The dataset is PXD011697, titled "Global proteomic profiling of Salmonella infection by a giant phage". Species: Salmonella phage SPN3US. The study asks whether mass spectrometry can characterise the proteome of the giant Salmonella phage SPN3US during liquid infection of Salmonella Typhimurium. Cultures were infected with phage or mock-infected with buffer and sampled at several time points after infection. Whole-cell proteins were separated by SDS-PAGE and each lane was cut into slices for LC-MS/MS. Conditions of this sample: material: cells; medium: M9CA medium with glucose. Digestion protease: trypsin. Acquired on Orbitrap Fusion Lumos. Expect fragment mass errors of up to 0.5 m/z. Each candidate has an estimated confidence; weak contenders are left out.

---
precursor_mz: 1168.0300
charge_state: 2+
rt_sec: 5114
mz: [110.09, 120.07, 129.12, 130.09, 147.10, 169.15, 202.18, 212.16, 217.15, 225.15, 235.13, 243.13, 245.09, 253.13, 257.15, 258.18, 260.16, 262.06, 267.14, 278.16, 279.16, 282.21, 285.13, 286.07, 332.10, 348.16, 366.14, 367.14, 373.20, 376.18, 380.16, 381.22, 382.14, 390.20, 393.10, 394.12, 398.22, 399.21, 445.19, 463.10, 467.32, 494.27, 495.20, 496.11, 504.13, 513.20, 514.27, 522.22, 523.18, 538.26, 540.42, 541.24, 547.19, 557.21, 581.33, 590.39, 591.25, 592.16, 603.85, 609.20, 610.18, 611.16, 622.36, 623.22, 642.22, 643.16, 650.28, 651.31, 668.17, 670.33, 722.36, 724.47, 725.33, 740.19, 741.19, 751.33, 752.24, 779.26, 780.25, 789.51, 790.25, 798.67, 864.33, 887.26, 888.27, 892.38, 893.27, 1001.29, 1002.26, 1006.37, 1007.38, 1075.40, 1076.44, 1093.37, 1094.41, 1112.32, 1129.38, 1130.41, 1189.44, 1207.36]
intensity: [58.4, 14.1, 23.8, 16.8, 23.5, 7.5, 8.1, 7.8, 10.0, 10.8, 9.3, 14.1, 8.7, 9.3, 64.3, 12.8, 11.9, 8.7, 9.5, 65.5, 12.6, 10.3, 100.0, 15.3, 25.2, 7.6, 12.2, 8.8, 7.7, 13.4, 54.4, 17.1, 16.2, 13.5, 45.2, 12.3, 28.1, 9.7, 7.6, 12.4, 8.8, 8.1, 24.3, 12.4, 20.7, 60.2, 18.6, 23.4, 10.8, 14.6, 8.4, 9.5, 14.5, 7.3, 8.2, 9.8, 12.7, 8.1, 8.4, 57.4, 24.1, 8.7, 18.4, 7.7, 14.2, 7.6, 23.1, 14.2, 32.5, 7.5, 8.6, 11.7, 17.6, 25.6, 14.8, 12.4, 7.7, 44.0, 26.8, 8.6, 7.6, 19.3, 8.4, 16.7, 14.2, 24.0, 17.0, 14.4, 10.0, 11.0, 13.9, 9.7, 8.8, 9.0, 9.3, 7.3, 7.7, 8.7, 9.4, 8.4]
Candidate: HFIDHEINSIQNFMSEDMK
Conf.: 0.99
Elemental formula: C101H151N27O33S2; Calculated monoisotopic mass: 2334.0409 Da; Mass error: +1.9 ppm; Neutral mass: 2334.045 Da; Residues whose order the peaks leave open: H1-F2
Marked peaks: 120.07 is Imm-F | 147.10 is y1 | 257.15 is a2 | 260.16 is y2-H2O | 267.14 is b2-H2O | 278.16 is y2 | 285.13 is b2 | 380.16 is b3-H2O | 381.22 is b3-H2O 13C | 393.10 is y3 | 394.12 is y3 13C | 398.22 is b3 | 399.21 is b3 13C | 495.20 is b4-H2O | 504.13 is y4-H2O | 513.20 is b4 | 514.27 is b4 13C | 522.22 is y4 | 523.18 is y4 13C | 591.25 is y5-H2O | 609.20 is y5 | 610.18 is y5 13C | 650.28 is b5 | 740.19 is y6 | 741.19 is y6 13C | 751.33 is a6 | 779.26 is b6 | 780.25 is b6 13C | 887.26 is y7 | 892.38 is b7 | 893.27 is b7 13C | 1001.29 is y8 | 1002.26 is y8 13C | 1006.37 is b8 | 1075.40 is b9-H2O | 1093.37 is b9 | 1112.32 is y9-NH3 | 1129.38 is y9